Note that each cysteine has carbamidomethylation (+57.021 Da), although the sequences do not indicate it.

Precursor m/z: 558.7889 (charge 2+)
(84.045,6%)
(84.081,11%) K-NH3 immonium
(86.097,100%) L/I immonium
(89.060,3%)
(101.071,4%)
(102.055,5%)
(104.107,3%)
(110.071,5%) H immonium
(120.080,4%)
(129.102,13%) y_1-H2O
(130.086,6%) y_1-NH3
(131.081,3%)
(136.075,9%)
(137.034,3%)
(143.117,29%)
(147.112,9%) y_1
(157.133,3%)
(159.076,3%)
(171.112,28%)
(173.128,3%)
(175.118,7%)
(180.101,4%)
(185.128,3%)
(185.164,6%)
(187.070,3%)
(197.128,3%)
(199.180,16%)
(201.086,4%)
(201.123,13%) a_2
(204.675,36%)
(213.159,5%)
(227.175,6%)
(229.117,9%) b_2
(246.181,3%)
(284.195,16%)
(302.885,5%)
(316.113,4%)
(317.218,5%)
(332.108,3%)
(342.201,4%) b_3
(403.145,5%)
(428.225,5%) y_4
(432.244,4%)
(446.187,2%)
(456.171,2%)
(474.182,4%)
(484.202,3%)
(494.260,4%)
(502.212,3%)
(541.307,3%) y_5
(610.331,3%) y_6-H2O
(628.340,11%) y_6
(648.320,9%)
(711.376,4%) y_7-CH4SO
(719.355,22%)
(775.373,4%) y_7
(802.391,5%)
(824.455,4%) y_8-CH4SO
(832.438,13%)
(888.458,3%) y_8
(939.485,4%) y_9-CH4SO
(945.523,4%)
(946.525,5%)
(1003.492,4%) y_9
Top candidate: IDLM(ox)SISGHK (0.99)
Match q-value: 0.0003; Protein: Cysteine desulfurase (Nfs1, Q9Z1J3); Neutral mass: 1115.563 Da; Residues the ladder does not order: S7-H9

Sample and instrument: Species of origin: Mus musculus. Digestion protease: trypsin. Instrument: Q Exactive; fragmentation: HCD.